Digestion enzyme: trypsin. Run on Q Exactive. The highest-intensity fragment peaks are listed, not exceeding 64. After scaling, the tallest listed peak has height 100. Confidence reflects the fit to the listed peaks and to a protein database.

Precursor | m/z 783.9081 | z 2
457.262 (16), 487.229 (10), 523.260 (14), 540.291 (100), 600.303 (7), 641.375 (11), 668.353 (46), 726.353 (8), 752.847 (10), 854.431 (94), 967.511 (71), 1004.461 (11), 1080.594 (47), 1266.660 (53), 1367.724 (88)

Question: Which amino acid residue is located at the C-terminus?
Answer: R, arginine.

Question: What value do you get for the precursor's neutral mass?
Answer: With 1.00728 as the proton mass, (m/z − 1.00728) × 2 = 1565.802 Da.

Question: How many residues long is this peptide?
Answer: Number of residues: 14.

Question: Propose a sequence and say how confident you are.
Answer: AQTGEILWQPGPNR, probability 99%

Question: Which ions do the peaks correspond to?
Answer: 540.291: y5 | 668.353: y6 +Q | 854.431: y7 +W | 967.511: y8 +L | 1080.594: y9 +I | 1266.660: y11 +GE | 1367.724: y12 +T | 600.303: b6 | 523.260: y5-NH3